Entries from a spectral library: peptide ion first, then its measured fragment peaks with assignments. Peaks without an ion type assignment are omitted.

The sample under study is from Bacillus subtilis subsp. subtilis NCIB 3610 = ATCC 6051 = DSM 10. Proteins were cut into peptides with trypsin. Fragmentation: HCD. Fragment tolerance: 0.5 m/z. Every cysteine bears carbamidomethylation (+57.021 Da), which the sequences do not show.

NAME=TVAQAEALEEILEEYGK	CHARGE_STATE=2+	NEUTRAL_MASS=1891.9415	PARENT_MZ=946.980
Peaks
201.1 , 845 b2+
204.1 , 407 y2+
254.2 , 390 b3-H2O+
272.0 , 524 b3+
367.2 , 607 y3+
372.1 , 500 a4+
382.2 , 465 b4-H2O+
400.1 , 624 b4+
443.3 , 300 a5+
453.2 , 382 b5-H2O+
471.1 , 320 b5+
496.1 , 506 y4+
738.2 , 612 y6+
739.2 , 319 y6+ 13C
980.4 , 999 y8+
981.5 , 574 y8+ 13C
1109.6 , 580 y9+
$$$$
Confidence in the match: firm